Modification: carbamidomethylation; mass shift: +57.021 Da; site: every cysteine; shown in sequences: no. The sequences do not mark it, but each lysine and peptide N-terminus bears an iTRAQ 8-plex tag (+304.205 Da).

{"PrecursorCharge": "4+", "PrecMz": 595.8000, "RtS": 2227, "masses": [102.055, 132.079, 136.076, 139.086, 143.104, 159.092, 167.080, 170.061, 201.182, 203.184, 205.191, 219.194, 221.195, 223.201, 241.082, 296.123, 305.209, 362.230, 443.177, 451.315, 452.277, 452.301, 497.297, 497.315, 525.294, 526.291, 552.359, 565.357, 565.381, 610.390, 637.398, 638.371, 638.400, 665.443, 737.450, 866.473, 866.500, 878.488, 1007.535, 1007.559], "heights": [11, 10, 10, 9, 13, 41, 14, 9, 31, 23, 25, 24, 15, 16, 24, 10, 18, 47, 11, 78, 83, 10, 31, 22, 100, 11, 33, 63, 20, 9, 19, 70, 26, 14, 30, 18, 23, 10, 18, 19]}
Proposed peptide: GYIVEMQEEGSTDWK
Posterior probability: 99%
PTMs: only the fixed ones | Formula: C91[13C]14H162N24[15N]2O34S | Theoretical neutral mass: 2379.1878 Da | Error: -7.1 ppm | Cleavages seen: 7 of 14 | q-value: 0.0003 | Neutral mass: 2379.171 Da
Marked peaks:
* 451.315 = y1
* 637.398 = y2
* 362.230 = b1
* 525.294 = b2
* 638.371 = b3
* 737.450 = b4
* 866.500 = b5
* 497.297 = a2
* 610.390 = a3
* 102.055 = imm. E
* 136.076 = imm. Y
* 159.092 = imm. W
* 305.209 = cleaved tag

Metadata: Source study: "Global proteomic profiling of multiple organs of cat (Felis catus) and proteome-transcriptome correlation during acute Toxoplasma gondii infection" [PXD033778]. The sample originates from Felis catus. Recorded for this sample: time: 7 days post-infection. Protein digestion was performed with trypsin. Data acquired on TripleTOF 5600.